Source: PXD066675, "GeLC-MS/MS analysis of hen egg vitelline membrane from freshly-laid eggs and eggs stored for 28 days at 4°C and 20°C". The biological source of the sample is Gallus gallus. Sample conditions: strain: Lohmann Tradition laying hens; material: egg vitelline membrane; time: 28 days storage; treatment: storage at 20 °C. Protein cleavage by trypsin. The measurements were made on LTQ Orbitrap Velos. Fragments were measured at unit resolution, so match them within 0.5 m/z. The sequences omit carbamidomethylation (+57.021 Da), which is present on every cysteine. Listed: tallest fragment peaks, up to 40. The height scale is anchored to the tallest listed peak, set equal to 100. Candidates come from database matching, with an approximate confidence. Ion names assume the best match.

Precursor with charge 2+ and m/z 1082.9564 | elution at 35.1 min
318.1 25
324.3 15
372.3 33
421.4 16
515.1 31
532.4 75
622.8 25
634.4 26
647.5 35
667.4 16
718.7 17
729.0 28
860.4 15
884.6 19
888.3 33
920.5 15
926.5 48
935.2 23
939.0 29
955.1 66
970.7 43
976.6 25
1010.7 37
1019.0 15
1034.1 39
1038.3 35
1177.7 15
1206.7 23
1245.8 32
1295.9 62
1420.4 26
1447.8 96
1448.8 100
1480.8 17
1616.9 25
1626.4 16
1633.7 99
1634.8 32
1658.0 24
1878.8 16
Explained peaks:
ion	m/z
y4	372.3
y5	532.4
y6	647.5
y7	718.7
y9	920.5
y13	1480.8
b9	970.7
b11	1245.8
b13	1447.8
b15	1633.7
y11-H2O	1177.7
b15-NH3	1616.9
b13 13C	1448.8
b15 13C	1634.8
Putative IDs:
  GSLGPCLERCDSDADCPGAK, 90%
Modifications: only the fixed ones | Molecular formula: C84H137N27O34S3 | Monoisotopic mass: 2163.8983 Da | Precursor error: -0.0 ppm | Bond coverage: 7 of 19 | Protein: WAP four-disulfide core domain 2 (WFDC2, A0A8V0YTD7) | Position in protein: 198-217